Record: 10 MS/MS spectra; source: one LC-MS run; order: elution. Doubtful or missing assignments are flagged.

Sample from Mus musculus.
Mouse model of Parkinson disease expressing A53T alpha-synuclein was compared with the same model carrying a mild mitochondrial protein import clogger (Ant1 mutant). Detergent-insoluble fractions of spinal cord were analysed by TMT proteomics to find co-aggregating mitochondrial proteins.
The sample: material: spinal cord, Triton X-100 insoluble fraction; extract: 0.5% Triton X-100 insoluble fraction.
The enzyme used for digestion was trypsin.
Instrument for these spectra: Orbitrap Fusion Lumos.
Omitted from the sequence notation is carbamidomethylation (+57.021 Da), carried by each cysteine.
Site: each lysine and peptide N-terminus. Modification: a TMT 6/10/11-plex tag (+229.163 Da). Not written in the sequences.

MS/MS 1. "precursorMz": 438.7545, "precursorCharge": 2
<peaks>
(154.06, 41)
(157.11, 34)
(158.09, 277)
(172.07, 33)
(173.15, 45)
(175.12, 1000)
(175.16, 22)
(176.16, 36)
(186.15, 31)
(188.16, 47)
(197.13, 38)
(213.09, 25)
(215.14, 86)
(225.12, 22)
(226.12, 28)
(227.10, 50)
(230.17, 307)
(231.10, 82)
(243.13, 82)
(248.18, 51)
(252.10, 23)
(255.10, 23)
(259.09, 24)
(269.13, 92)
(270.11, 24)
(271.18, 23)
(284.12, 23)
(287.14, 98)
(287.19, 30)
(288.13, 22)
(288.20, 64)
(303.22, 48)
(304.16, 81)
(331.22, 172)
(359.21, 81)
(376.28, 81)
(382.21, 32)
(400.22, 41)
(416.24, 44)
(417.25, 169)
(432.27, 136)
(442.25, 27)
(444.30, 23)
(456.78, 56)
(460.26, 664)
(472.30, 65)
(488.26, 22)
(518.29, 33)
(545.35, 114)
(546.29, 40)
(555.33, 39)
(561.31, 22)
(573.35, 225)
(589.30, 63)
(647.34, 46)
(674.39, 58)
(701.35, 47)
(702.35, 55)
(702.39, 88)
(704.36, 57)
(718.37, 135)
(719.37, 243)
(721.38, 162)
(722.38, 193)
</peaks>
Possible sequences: unknown

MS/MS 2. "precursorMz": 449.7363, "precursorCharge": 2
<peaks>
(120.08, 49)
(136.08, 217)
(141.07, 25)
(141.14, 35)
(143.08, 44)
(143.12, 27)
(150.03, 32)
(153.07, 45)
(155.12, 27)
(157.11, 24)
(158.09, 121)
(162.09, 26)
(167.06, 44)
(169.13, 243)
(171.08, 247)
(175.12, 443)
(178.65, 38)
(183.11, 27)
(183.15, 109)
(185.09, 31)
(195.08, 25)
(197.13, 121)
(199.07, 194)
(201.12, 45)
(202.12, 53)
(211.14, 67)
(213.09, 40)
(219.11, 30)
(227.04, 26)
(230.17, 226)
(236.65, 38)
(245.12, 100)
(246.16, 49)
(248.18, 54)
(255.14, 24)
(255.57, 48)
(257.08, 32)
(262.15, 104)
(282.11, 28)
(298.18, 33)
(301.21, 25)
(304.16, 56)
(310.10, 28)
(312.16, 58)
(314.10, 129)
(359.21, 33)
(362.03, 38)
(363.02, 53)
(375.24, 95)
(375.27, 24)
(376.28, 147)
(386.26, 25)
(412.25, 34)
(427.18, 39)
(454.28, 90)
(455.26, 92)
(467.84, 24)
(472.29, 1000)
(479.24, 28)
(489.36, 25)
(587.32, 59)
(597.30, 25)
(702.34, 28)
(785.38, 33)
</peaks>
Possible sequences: no peptide assigned

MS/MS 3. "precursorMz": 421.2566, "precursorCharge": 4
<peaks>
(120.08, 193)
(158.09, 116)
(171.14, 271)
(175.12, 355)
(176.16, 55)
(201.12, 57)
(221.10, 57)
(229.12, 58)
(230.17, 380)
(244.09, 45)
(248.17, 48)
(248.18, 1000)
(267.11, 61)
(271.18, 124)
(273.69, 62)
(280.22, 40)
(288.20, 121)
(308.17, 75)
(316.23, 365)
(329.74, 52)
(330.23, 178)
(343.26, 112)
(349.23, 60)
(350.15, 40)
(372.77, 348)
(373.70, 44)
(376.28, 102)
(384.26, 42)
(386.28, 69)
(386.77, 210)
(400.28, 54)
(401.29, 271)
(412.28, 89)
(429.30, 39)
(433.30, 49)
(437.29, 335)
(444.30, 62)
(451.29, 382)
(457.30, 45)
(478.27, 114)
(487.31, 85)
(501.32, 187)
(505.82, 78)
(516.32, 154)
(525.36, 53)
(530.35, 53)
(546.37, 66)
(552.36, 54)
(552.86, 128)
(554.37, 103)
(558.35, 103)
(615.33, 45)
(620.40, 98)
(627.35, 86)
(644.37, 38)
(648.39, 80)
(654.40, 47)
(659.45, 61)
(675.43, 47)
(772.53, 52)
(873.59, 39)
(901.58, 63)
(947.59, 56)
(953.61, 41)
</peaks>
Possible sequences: no confident match

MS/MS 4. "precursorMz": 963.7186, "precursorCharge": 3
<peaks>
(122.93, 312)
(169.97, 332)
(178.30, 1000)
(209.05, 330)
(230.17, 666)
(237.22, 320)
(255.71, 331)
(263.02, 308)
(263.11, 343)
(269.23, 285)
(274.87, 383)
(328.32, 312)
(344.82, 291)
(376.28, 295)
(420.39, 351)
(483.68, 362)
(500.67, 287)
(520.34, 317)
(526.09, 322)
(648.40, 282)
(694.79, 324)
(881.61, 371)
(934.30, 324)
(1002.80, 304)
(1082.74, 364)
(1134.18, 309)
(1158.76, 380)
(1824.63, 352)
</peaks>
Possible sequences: not identified

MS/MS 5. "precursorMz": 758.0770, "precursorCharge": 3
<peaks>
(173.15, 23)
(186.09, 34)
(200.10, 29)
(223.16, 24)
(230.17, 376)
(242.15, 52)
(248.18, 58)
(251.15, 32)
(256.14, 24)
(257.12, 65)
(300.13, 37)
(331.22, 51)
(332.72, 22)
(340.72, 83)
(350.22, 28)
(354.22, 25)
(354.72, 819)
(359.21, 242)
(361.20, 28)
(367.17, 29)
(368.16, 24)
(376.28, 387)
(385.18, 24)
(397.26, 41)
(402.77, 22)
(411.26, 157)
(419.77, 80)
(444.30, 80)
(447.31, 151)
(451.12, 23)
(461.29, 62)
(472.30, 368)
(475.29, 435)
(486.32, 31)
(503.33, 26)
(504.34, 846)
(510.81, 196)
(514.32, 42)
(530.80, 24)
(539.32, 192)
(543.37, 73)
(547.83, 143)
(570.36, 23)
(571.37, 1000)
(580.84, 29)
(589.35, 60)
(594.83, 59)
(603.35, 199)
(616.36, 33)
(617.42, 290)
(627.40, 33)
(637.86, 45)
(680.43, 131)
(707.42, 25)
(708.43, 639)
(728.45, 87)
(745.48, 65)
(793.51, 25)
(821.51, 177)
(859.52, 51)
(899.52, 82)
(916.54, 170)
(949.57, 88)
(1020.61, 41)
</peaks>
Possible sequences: not identified

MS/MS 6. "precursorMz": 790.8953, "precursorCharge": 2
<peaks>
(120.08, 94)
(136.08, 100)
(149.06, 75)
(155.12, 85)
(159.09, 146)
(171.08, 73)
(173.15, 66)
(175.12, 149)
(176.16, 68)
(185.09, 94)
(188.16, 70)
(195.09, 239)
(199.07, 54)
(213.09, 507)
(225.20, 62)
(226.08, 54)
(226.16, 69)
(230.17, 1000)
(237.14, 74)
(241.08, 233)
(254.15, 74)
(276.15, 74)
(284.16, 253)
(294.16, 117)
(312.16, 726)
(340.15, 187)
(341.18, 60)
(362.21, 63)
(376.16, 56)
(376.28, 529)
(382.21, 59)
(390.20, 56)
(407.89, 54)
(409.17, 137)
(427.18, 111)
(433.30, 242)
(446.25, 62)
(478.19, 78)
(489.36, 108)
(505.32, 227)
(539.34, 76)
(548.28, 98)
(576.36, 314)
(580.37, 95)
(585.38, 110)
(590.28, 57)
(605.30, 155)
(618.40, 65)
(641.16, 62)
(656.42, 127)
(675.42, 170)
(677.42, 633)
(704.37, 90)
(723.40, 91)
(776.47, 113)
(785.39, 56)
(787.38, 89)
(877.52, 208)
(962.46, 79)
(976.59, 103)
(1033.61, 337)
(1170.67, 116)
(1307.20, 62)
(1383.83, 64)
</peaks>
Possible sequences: no peptide assigned

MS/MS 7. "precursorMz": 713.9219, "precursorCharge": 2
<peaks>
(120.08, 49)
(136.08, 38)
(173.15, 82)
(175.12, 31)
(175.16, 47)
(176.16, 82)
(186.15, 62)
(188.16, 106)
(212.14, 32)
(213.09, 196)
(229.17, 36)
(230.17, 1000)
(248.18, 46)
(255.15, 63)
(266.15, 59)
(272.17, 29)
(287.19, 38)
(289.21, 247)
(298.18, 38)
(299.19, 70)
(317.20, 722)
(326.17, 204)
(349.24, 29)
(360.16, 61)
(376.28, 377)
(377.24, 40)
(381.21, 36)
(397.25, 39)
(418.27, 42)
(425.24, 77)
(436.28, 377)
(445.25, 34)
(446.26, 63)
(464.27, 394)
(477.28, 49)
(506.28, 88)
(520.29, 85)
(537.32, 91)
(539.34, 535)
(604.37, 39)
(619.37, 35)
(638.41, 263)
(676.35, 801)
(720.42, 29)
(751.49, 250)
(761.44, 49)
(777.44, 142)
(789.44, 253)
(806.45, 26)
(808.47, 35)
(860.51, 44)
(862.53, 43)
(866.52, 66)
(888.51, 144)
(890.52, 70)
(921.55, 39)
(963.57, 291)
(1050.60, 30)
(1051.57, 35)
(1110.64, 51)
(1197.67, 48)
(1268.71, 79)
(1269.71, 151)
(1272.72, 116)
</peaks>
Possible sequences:
  SFPDIVYK 0.98
Error: +1.3 ppm
Matched peaks: 120.08 (imm(F)); 136.08 (imm(Y)); 213.09 (int(PD)); 230.17 (whole tag); 289.21 (a1); 317.20 (b1); 326.17 (int(PDI)); 360.16 (int(FPD)); 376.28 (y1); 425.24 (int(PDIV)); 436.28 (a2); 446.26 (b2-H2O); 464.27 (b2); 539.34 (y2); 638.41 (y3); 676.35 (b4); 751.49 (y4); 761.44 (a5); 789.44 (b5); 860.51 (a6); 866.52 (y5); 888.51 (b6); 963.57 (y6); 1051.57 (b7); 1110.64 (y7)

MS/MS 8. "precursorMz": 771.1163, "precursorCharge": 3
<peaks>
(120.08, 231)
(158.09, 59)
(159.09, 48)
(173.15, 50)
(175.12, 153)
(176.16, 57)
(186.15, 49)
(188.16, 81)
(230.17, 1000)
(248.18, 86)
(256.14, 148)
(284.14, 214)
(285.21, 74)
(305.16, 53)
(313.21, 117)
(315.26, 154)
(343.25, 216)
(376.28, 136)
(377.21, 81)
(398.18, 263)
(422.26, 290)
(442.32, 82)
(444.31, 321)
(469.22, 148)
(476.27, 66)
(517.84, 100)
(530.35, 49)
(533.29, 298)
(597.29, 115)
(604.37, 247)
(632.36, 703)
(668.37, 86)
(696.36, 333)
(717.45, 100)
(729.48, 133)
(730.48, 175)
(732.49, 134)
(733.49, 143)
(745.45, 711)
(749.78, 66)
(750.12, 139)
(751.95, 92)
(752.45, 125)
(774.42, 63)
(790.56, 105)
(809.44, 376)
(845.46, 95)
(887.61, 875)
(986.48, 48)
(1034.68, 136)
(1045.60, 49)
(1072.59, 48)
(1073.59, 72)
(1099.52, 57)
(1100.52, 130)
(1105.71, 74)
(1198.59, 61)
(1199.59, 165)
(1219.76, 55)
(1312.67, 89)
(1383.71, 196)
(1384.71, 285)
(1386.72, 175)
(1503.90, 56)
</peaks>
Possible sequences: none found

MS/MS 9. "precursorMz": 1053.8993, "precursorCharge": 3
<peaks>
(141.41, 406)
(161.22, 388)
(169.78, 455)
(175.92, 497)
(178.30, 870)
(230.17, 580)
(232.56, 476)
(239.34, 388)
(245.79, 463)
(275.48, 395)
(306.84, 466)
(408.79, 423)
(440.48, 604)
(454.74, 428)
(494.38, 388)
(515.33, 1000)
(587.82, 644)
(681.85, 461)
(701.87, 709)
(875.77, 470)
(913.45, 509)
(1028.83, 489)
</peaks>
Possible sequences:
  LEDKDDLDVTELSNEELLDQLVR 0.60
Matched peaks: 230.17 (whole tag); 515.33 (y4); 587.82 (b6^2); 701.87 (b8^2)

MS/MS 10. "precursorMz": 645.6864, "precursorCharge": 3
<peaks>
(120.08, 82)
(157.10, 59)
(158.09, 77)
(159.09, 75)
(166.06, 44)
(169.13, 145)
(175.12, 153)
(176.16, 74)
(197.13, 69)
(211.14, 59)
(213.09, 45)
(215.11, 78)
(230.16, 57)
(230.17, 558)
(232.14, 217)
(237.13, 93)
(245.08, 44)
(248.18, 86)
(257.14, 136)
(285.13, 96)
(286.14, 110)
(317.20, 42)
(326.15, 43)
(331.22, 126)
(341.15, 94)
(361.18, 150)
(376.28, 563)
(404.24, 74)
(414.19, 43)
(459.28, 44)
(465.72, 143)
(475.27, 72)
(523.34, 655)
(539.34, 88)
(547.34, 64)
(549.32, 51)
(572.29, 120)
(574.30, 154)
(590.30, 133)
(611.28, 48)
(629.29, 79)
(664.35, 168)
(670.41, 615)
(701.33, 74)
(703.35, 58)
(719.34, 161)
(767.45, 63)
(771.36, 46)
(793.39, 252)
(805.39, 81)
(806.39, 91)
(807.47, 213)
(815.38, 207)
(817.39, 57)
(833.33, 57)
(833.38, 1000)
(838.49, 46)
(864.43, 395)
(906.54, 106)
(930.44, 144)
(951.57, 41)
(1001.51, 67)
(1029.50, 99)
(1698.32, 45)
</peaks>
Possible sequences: no reliable match